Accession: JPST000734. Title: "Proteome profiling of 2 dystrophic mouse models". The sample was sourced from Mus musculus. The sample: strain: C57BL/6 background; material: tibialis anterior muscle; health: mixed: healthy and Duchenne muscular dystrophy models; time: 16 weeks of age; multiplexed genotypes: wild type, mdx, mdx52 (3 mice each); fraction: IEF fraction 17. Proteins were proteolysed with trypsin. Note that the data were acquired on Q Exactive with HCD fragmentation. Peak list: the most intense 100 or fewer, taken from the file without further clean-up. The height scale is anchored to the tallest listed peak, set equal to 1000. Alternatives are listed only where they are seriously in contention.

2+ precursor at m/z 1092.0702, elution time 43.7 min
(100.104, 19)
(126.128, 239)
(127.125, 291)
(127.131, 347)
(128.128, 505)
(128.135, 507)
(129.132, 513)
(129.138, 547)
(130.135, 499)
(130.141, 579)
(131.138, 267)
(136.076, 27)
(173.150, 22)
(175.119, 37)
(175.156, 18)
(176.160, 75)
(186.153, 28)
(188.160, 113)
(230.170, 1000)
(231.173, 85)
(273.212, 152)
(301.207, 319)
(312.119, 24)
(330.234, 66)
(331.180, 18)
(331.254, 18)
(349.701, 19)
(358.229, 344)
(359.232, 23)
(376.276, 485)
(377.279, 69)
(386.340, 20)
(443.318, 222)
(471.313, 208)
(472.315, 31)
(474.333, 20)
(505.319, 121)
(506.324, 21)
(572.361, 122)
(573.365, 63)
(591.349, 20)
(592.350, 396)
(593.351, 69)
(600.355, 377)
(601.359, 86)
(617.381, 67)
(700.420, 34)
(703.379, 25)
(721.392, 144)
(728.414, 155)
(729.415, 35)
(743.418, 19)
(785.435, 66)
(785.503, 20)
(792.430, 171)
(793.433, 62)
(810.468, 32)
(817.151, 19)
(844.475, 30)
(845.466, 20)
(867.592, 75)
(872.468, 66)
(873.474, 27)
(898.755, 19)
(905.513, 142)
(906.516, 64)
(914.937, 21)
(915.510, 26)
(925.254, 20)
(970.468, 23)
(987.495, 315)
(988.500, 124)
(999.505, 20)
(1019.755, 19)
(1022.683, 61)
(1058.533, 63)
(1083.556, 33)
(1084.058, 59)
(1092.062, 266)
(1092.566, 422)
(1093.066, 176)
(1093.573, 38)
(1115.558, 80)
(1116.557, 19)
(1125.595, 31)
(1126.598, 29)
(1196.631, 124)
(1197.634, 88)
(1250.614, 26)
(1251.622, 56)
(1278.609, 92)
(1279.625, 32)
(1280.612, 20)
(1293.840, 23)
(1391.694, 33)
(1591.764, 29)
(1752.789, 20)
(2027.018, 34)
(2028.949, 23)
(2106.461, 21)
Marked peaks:
* 376.276 = y1 +K(tmt)
* 505.319 = y2 +Q(deam)
* 592.350 = y3 +S
* 721.392 = y4 +E
* 792.430 = y5 +A
* 905.513 = y6 +L
* 1125.595 = y8 +GY
* 1196.631 = y9 +A
* 301.207 = b1 +(tmt)-A
* 358.229 = b2 +G
* 471.313 = b3 +L
* 600.355 = b4 +E
* 728.414 = b5 +Q
* 785.435 = b6 +G
* 872.468 = b7 +S
* 987.495 = b8 +D
* 1058.533 = b9 +A
* 1115.558 = b10 +G
* 1278.609 = b11 +Y
* 1391.694 = b12 +L
* 703.379 = y4-H2O
* 970.468 = b8-NH3
* 273.212 = a1
* 330.234 = a2
* 443.318 = a3
* 572.361 = a4
* 700.420 = a5
* 844.475 = a7
* 1250.614 = a11
* 1083.556 = precursor-NH3²⁺
* 1092.062 = precursor²⁺
* 136.076 = imm Y
* 230.170 = whole tag
* 126.128 = reporter ion
* 127.125 = reporter ion
* 127.131 = reporter ion
* 128.128 = reporter ion
* 128.135 = reporter ion
* 129.132 = reporter ion
* 129.138 = reporter ion
* 130.135 = reporter ion
* 130.141 = reporter ion
* 131.138 = reporter ion
* 231.173 = whole tag isotope
* 359.232 = b2 isotope
* 377.279 = y1 isotope
* 472.315 = b3 isotope
* 506.324 = y2 isotope
* 573.365 = a4 isotope
* 593.351 = y3 isotope
* 601.359 = b4 isotope
* 729.415 = b5 isotope
* 793.433 = y5 isotope
* 873.474 = b7 isotope
* 906.516 = y6 isotope
* 988.500 = b8 isotope
* 1084.058 = precursor-NH3²⁺ isotope
* 1092.566 = precursor²⁺ isotope
* 1093.066 = precursor²⁺ 2nd isotope
* 1093.573 = precursor²⁺ 3rd isotope
* 1116.557 = b10 isotope
* 1126.598 = y8 isotope
* 1197.634 = y9 isotope
Sequences that fit:
  (tmt)-AGLEQGSDAGYLAESQ(deam)K(tmt) - 0.99
Mods: a TMT 6/10/11-plex tag on the N-terminus, deamidation on Q16 and a TMT 6/10/11-plex tag on K17
Formula: C88[13C]8H153N21[15N]2O34
Error: +4.5 ppm
From protein: Trifunctional enzyme subunit alpha, mitochondrial (Hadha, Q8BMS1)
Residues: 310-326
Measured neutral mass: 2182.126 Da